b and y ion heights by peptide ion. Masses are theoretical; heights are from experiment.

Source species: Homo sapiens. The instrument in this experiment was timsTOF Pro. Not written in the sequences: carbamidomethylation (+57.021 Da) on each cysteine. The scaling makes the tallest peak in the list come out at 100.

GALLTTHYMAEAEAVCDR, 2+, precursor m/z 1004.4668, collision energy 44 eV
242.15 (100) (b3+);
456.28 (42) (b5+);
620.28 (67) (y5+);
694.39 (100) (b7+);
820.36 (69) (y7+);
857.45 (45) (b8+);
949.40 (50) (y8+);
988.49 (16) (b9+);
1020.44 (49) (y9+);
1151.48 (35) (y10+);
1188.57 (40) (b11+);
1314.55 (25) (y11+)

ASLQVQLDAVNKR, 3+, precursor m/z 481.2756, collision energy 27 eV
400.22 (56) (b4+);
417.26 (32) (y3+);
499.29 (31) (b5+);
516.33 (43) (y4+);
521.80 (100) (y9++);
585.83 (66) (y10++);
587.36 (29) (y5+);
642.38 (10) (y11++);
702.39 (65) (y6+);
815.47 (27) (y7+);
926.49 (21) (b9+);
943.53 (29) (y8+)

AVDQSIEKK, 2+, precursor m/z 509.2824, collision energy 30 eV
404.25 (42) (y3+);
517.33 (88) (y4+);
604.37 (53) (y5+);
732.43 (100) (y6+);
847.45 (56) (y7+);
946.52 (16) (y8+)

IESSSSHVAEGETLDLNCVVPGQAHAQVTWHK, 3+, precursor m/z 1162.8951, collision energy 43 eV
680.35 (100) (y12++);
728.32 (58) (b7+);
798.43 (38) (y6+);
827.39 (45) (b8+);
1064.50 (56) (b20++);
1230.61 (42) (y22++);
1262.64 (23) (y11+);
1380.18 (23) (y25++);
1427.66 (8) (b14+);
1458.76 (74) (y13+)

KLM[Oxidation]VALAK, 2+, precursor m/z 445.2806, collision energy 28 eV
218.15 (47) (y2+);
242.19 (47) (b2+);
331.23 (78) (y3+);
389.22 (44) (b3+);
488.29 (73) (b4+);
501.34 (100) (y5+);
559.33 (15) (b5+);
648.37 (19) (y6+);
672.41 (47) (b6+);
743.45 (37) (b7+);
761.46 (44) (y7+)